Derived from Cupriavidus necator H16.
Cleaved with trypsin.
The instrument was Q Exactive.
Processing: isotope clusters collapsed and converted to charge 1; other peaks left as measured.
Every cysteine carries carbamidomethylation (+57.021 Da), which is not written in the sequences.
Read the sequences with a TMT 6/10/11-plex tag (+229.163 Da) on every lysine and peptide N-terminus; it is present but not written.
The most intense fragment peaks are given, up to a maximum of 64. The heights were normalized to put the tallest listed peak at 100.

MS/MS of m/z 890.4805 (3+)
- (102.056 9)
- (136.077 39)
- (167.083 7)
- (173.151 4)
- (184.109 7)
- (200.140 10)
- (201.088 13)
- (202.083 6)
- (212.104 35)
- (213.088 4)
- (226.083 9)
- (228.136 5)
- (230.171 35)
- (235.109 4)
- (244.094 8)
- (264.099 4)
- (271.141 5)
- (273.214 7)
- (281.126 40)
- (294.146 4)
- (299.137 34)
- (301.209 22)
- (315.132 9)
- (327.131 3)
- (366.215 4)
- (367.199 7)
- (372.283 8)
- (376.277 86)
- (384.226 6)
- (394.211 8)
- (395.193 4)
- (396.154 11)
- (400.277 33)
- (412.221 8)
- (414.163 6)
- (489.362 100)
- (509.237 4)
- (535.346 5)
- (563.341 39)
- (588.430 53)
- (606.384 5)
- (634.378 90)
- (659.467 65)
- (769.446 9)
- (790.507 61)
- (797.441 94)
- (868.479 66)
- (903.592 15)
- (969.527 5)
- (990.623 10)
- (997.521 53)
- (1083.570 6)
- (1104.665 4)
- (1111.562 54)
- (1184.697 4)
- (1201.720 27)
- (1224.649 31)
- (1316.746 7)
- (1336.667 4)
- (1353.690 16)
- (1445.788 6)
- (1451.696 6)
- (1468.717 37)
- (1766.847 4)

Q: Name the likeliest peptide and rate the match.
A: {"AVYAYAENIEDPNSLMAVLK": "99%"}

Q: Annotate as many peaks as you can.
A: 376.277 y1 | 489.362 y2 | 588.430 y3 | 659.467 y4 | 790.507 y5 | 903.592 y6 | 990.623 y7 | 1104.665 y8 | 1201.720 y9 | 1316.746 y10 | 1445.788 y11 | 301.209 b1 | 400.277 b2 | 563.341 b3 | 634.378 b4 | 797.441 b5 | 868.479 b6 | 997.521 b7 | 1111.562 b8 | 1224.649 b9 | 1353.690 b10 | 1468.717 b11 | 1766.847 b14 | 1184.697 y9-NH3 | 1336.667 b10-NH3 | 1451.696 b11-NH3 | 273.214 a1 | 372.283 a2 | 535.346 a3 | 606.384 a4 | 769.446 a5 | 969.527 a7 | 1083.570 a8 | 184.109 PN-CO internal | 200.140 NI-CO internal | 201.088 AE internal | 202.083 NS internal | 212.104 PN internal | 213.088 DP internal | 226.083 EN-H2O internal | 228.136 NI internal | 235.109 YA internal | 244.094 EN internal | 281.126 PNS-H2O internal | 299.137 PNS internal | 315.132 AEN internal | 327.131 DPN internal | 412.221 PNSL internal | 414.163 DPNS internal | 102.056 imm. E | 136.077 imm. Y | 230.171 whole tag